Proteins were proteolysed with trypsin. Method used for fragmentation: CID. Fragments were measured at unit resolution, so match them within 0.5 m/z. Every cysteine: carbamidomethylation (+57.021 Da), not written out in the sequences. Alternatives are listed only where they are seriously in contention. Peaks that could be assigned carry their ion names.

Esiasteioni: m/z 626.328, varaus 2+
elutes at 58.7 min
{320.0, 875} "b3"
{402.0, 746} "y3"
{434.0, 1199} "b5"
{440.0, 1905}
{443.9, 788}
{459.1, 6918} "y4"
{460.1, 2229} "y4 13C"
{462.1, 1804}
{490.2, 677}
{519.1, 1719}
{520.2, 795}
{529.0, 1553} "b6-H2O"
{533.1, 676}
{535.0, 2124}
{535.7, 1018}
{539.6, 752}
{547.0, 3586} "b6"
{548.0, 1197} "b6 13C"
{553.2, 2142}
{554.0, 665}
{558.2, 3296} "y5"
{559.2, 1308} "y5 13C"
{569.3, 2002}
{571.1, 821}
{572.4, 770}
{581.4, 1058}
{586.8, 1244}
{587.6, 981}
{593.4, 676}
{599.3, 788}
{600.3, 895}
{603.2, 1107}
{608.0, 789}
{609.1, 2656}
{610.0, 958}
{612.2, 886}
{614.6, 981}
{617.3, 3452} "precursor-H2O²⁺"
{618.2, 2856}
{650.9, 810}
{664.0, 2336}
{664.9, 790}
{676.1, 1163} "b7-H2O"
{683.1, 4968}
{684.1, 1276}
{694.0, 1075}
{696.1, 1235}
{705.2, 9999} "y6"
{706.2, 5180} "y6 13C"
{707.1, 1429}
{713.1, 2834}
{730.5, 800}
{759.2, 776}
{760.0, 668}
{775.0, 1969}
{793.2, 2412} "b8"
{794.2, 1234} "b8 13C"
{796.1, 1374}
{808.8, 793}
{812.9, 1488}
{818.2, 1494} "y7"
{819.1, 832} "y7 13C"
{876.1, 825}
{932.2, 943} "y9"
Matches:
- FGDGGIFVGNLR (confidence 99%)
Elemental formula: C57H86N16O16; Monoisotopic mass: 1250.6408 Da; Explained intensity: 45%; Bond coverage: 6 of 11; Residues whose order the peaks leave open: F1-D3, N10-R12